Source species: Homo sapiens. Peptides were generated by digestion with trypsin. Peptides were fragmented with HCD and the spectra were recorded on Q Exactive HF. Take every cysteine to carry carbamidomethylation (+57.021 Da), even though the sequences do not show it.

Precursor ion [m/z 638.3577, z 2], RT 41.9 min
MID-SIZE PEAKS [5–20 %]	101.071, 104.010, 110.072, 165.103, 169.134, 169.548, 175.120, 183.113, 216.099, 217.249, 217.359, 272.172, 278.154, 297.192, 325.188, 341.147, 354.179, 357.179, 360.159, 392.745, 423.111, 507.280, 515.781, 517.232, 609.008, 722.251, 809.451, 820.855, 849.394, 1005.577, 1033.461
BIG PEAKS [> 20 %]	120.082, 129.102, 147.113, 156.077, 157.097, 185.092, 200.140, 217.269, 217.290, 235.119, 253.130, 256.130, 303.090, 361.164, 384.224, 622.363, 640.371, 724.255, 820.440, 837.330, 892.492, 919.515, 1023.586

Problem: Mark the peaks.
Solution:
* 253.130 = y2
* 892.492 = y8
* 156.077 = y1
* 185.092 = b2
* 235.119 = y2-H2O
* 157.097 = a2
* 256.130 = b3
* 1023.586 = b10
* 384.224 = b4
* 640.371 = int(PVQTIT)
* 297.192 = int(PAK)
* 110.072 = imm(H)
* 101.071 = imm(Q)
* 1005.577 = b10-H2O
* 354.179 = y3
* 325.188 = int(PVQ)
* 809.451 = b8

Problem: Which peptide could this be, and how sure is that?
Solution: SPAKPVQTITPH
Conf.: secure
Other possibilities: none

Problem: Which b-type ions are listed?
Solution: b2, b3, b4, b8 and b10.

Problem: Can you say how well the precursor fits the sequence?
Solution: The error is +2.0 ppm relative to the theoretical m/z of 638.3564.

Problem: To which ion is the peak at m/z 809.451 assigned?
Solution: m/z 809.451: b8, the first 8 residues (SPAKPVQT), charge 1+.